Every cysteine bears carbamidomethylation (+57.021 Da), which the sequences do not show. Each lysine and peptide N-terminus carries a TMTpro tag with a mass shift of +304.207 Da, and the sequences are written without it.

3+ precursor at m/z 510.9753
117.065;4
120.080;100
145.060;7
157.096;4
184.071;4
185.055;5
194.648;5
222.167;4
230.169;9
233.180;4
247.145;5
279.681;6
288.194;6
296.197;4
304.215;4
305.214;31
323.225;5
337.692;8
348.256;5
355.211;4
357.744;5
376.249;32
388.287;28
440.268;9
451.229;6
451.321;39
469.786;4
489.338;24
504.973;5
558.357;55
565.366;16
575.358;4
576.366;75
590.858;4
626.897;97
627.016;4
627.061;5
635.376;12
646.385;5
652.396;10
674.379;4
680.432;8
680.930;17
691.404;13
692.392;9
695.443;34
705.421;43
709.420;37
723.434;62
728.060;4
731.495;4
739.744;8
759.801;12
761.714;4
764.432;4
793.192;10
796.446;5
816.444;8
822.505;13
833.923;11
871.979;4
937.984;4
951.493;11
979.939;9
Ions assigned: y1 +K (451.321), y2 +N (565.366), y3 +S (652.396), y4 +G (709.420), y4(2+) (355.211), b1 +A (376.249), b2 +I (489.338), b3 +S (576.366), b4 +F (723.434), b5 +V (822.505), y3-NH3 (635.376), y4-H2O (691.404), y4-NH3 (692.392), b3-H2O (558.357), b4-H2O (705.421), a1 (348.256), a4 (695.443), parent-H2O(3+) (504.973), internal-GS-CO (117.065), internal-GS (145.060), internal-VG (157.096), internal-FV (247.145), F immonium (120.080), whole tag (305.214)
Call: AISFVGSNK
Estimated probability: 99%
Modified residues: only the fixed ones
Chemical formula: C57[13C]14H117N13[15N]4O19
Precursor error: -1.4 ppm
Explained intensity: 64%
Bond coverage: 8 of 8
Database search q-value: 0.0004
From protein: Methylmalonate-semialdehyde/malonate-semialdehyde dehydrogenase [acylating], mitochondrial (ALDH6A1, Q02252)
Location: 256-264
Precursor neutral mass: 1529.904 Da
Order not fixed by the main ion series: none

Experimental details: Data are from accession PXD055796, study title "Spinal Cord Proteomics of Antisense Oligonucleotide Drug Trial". Sampled organism(s): Homo sapiens. Conditions of this sample: run type: fraction series; material: spinal cord tissue; extract: high-pH reversed-phase peptide fraction; fraction: 28. The protease used was trypsin. Acquisition details: instrument Orbitrap Astral, fragmentation HCD.